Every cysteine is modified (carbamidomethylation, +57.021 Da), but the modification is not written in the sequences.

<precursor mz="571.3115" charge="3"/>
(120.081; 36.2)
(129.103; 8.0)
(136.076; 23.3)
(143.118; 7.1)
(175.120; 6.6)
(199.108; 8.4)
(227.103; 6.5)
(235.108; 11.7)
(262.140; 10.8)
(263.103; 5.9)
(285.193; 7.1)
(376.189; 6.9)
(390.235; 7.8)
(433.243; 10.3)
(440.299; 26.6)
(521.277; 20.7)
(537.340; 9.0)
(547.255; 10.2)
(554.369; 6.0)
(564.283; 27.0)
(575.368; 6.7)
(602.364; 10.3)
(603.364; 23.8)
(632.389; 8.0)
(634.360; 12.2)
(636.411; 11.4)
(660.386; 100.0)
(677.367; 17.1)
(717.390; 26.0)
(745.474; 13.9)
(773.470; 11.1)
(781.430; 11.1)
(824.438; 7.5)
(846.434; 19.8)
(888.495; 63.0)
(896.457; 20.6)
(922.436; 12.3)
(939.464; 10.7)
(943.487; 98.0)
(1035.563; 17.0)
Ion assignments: 262.14 [y2 +DK]; 433.24 [y3 +K[Carbamyl]]; 564.28 [y4 +M]; 677.37 [y5 +L]; 824.44 [y6 +F]; 939.46 [y7 +D]; 440.30 [b4]; 603.36 [b5 +Y]; 660.39 [b6 +G]; 773.47 [b7 +I]; 888.50 [b8 +D]; 1035.56 [b9 +F]; 129.10 [y1-H2O]; 547.26 [y4-NH3]; 922.44 [y7-NH3]; 717.39 [b12-NH3++]; 575.37 [a5]; 632.39 [a6]; 745.47 [a7]; 235.11 [DF-CO internal]; 263.10 [DF internal]; 376.19 [IDF internal]; 120.08 [F immonium]; 136.08 [Y immonium]
Peptide: RVALYGIDFLMK[Carbamyl]DK
ID confidence: 0.90
Modifications: carbamylation on K12 | Elemental formula: C78H126N20O21S | Precursor mass error: -0.0 ppm | Share of listed intensity explained: 65% | Bonds covered: 9 of 13 | Order not fixed by the main ion series: R1-L4, D13-K14

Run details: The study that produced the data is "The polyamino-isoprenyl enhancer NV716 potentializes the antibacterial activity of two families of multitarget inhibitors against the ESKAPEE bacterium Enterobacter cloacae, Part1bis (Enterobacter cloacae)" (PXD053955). The specimen is from Enterobacter cloacae. The sample: strain: ATCC 23355; material: cell lysate; extract: streptavidin enrichment of click-labelled proteins. Digestion: trypsin. Instrument | Q Exactive Plus. Fragment m/z values are singly charged equivalents where a charge could be assigned, and as recorded otherwise.